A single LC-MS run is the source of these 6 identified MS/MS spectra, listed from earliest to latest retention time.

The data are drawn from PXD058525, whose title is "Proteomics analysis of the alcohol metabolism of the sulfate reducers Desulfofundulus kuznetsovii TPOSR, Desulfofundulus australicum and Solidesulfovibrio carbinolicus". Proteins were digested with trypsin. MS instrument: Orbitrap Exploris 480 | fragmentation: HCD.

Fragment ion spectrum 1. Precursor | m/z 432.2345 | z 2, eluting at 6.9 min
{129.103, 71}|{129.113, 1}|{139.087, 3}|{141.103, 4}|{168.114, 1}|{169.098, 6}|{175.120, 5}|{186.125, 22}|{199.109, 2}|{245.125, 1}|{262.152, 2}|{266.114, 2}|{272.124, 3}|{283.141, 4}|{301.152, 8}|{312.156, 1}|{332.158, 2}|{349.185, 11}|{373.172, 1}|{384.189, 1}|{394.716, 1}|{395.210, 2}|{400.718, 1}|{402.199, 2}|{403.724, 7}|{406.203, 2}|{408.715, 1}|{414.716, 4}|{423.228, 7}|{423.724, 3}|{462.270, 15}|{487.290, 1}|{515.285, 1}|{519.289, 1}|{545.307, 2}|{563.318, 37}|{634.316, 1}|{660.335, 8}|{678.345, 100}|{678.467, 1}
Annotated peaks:
| m/z | ion |
|---|---|
| 175.12 | y1 +R |
| 262.15 | y2 +S |
| 349.19 | y3 +S |
| 462.27 | y4 +L |
| 563.32 | y5 +T |
| 678.35 | y6 +D |
| 403.72 | y7++ +K |
| 186.13 | b2 +GK |
| 301.15 | b3 +D |
| 402.20 | b4 +T |
| 515.29 | b5 +L |
| 245.13 | y2-NH3 |
| 332.16 | y3-NH3 |
| 545.31 | y5-H2O |
| 660.34 | y6-H2O |
| 394.72 | y7-H2O++ |
| 395.21 | y7-NH3++ |
| 168.11 | b2-H2O |
| 169.10 | b2-NH3 |
| 283.14 | b3-H2O |
| 384.19 | b4-H2O |
| 487.29 | a5 |
| 423.23 | p-H2O++ |
| 423.72 | p-NH3++ |
| 129.11 | imm(R) |
Candidates:
#1 GKDTLSSR (secure)
Observed mass: 862.454 Da | Order not shown by the fragments: none

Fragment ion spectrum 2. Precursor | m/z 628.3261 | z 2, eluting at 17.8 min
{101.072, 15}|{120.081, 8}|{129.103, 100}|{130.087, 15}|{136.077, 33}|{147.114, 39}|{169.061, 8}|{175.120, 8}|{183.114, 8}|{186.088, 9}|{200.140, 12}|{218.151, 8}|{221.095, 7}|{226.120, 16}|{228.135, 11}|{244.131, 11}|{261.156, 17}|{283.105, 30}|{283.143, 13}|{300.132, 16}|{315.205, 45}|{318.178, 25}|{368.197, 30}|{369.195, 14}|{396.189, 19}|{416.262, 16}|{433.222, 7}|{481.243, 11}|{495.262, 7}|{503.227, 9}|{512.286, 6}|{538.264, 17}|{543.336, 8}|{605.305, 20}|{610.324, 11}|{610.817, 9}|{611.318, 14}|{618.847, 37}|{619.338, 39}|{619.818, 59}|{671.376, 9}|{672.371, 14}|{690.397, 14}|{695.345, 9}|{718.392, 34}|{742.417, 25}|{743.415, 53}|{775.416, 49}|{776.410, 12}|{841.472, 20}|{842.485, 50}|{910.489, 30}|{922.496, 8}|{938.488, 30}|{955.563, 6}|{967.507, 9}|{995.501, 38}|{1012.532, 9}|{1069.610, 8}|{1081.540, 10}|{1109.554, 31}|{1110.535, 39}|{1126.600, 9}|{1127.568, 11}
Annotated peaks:
| m/z | ion |
|---|---|
| 147.11 | y1 +K |
| 261.16 | y2 +N |
| 318.18 | y3 +G |
| 481.24 | y4 +Y |
| 538.26 | y5 +G |
| 433.22 | b3 +RFE |
| 605.31 | b5 +TA |
| 718.39 | b6 +L |
| 775.42 | b7 +G |
| 938.49 | b8 +Y |
| 995.50 | b9 +G |
| 1109.55 | b10 +N |
| 129.10 | y1-H2O |
| 130.09 | y1-NH3 |
| 244.13 | y2-NH3 |
| 1081.54 | y10-H2O |
| 690.40 | a6 |
| 910.49 | a8 |
| 967.51 | a9 |
| 619.82 | p-NH3++ |
| 120.08 | imm(F) |
| 136.08 | imm(Y) |
Candidates:
#1 RFETALGYGNK (secure)
Observed mass: 1254.638 Da | Order not shown by the fragments: R1-E3, T4-A5
Probable co-eluting peptide: QGNIVAEVQPAK, 2+, precursor 627.35. Ions: b2 186.09, y2 218.15, b3 300.13, y3 315.21, b5 512.29, y6 671.38, y7 742.42

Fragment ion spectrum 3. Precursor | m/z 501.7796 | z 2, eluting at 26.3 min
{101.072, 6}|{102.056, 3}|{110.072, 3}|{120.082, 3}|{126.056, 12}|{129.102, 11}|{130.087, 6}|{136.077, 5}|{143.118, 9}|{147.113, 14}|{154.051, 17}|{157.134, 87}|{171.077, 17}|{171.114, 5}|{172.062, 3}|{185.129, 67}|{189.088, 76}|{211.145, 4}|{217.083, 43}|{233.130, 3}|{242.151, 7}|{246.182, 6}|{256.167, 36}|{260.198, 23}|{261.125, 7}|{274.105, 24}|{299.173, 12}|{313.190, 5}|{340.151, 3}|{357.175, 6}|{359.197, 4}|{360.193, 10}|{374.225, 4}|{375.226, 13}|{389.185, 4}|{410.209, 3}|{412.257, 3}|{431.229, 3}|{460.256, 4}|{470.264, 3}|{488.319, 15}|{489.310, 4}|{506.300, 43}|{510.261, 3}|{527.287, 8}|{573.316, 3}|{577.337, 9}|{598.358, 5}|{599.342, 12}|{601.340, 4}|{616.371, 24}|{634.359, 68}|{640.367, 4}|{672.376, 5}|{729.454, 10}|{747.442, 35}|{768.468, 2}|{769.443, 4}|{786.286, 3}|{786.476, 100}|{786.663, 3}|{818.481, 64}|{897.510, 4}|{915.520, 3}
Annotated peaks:
| m/z | ion |
|---|---|
| 147.11 | y1 +K |
| 260.20 | y2 +L |
| 375.23 | y3 +D |
| 616.37 | y5 +QL |
| 729.45 | y6 +L |
| 786.48 | y7 +G |
| 915.52 | y8 +E |
| 217.08 | b2 +SE |
| 274.11 | b3 +G |
| 129.10 | y1-H2O |
| 130.09 | y1-NH3 |
| 598.36 | y5-H2O |
| 599.34 | y5-NH3 |
| 768.47 | y7-H2O |
| 769.44 | y7-NH3 |
| 897.51 | y8-H2O |
| 189.09 | a2 |
| 299.17 | internal-GLQ |
| 412.26 | internal-GLQL |
| 470.26 | internal-LQLD |
| 101.07 | imm(Q) |
| 102.06 | imm(E) |
Candidates:
#1 SEGLQLDLK (secure)
Observed mass: 1001.545 Da | Order not shown by the fragments: Q5-L6
Probable co-eluting peptide: ALALGAPYVK, 2+, precursor 501.80. Ions: b2 185.13, y2 246.18, b3 256.17, y4 506.30, y5 577.34, y6 634.36, y7 747.44, y8 818.48

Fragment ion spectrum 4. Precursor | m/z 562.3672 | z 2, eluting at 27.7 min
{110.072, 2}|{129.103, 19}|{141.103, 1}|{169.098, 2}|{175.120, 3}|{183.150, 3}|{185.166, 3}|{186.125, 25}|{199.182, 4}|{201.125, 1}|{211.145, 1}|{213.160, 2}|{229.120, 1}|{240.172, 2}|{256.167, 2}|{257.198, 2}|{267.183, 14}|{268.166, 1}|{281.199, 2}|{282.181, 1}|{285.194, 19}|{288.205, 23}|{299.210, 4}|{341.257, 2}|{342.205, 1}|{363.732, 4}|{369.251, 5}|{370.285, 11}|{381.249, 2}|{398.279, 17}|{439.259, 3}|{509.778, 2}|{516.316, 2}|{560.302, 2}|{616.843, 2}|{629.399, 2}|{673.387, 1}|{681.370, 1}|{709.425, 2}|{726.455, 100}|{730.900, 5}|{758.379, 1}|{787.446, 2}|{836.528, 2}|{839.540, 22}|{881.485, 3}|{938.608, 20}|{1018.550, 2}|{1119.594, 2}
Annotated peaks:
| m/z | ion |
|---|---|
| 175.12 | y1 +R |
| 288.21 | y2 +L |
| 516.32 | y4 +ID |
| 629.40 | y5 +I |
| 726.46 | y6 +P |
| 363.73 | y6++ |
| 839.54 | y7 +I |
| 938.61 | y8 +V |
| 186.13 | b2 +GK |
| 285.19 | b3 +V |
| 398.28 | b4 +I |
| 836.53 | b8 |
| 709.43 | y6-NH3 |
| 169.10 | b2-NH3 |
| 267.18 | b3-H2O |
| 268.17 | b3-NH3 |
| 381.25 | b4-NH3 |
| 257.20 | a3 |
| 370.29 | a4 |
| 183.15 | internal-IP-CO |
| 185.17 | internal-VI-CO |
| 201.13 | internal-ID-CO |
| 211.15 | internal-IP |
| 213.16 | internal-VI |
| 229.12 | internal-ID |
| 341.26 | internal-KVI |
| 342.21 | internal-IID |
| 439.26 | internal-PIID |
Candidates:
#1 GKVIPIIDLR (secure)
Observed mass: 1122.720 Da | Order not shown by the fragments: G1-K2, I7-D8

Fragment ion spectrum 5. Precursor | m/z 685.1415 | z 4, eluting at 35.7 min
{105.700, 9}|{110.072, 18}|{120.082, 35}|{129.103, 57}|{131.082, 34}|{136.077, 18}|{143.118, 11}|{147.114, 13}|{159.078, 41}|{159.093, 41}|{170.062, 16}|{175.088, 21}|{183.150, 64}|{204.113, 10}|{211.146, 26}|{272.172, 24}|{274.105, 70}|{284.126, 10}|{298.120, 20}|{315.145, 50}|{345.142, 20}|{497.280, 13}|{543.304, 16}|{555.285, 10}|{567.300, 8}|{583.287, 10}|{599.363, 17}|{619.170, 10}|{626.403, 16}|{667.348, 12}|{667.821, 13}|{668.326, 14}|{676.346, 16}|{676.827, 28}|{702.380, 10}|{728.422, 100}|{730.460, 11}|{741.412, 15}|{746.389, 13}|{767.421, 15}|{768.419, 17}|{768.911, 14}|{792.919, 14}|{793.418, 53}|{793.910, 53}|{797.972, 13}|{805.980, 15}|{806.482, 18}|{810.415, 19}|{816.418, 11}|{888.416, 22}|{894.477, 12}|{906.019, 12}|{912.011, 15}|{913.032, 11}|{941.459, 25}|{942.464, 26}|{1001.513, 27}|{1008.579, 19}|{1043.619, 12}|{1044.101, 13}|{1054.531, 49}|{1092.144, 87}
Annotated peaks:
| m/z | ion |
|---|---|
| 147.11 | y1 +K |
| 730.46 | y7 |
| 599.36 | y12++ |
| 805.98 | y16++ |
| 906.02 | y18++ +TV |
| 1043.62 | y21++ +AGF |
| 1092.14 | y22++ +P |
| 728.42 | y22+++ |
| 159.08 | b2 +SA |
| 274.11 | b3 +D |
| 345.14 | b4 +A |
| 555.29 | b6 +PI |
| 129.10 | y1-H2O |
| 810.42 | b17-H2O++ |
| 131.08 | a2 |
| 284.13 | internal-DAP |
| 120.08 | imm(F) |
| 806.48 | y16++ iso1 |
Candidates:
#1 SADAPIPAGFTVLGDKPVTAVLDKGGIK (probable)
Observed mass: 2736.537 Da | Order not shown by the fragments: S1-A2, P5-I6, A8-F10, T11-V12, L13-K16, P17-V21, L22-I27

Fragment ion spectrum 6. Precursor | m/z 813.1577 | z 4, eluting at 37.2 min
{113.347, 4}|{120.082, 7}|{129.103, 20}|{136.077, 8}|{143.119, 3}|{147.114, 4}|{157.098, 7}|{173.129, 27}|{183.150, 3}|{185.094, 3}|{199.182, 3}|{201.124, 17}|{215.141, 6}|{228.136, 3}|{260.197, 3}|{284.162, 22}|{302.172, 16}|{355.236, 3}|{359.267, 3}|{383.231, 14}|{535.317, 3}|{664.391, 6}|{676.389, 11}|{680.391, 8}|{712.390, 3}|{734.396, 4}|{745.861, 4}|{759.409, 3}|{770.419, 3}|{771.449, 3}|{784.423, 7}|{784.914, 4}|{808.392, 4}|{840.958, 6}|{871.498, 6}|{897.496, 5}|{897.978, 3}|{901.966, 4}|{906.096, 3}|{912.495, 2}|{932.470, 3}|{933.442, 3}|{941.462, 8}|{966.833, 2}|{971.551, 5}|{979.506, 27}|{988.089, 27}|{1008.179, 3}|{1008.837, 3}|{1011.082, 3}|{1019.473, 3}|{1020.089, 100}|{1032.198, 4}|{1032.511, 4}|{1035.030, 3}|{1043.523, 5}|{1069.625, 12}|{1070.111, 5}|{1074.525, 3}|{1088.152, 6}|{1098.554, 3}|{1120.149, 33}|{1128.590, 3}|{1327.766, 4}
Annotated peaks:
| m/z | ion |
|---|---|
| 147.11 | y1 +K |
| 260.20 | y2 +L |
| 1069.63 | y10 |
| 535.32 | y10++ |
| 676.39 | y13++ +PNA |
| 784.42 | y15++ +TD |
| 941.46 | y25+++ |
| 1008.18 | y27+++ +SI |
| 157.10 | b2 +GV |
| 228.14 | b3 +A |
| 129.10 | a2 |
| 120.08 | imm(F) |
Candidates:
#1 GVASIMDEEQEKAFFTDPNAPLGKGEDLLK (probable)
Observed mass: 3248.602 Da | Order not shown by the fragments: G1-V2, S4-I5, M6-F15, T16-D17, P18-A20, P21-L28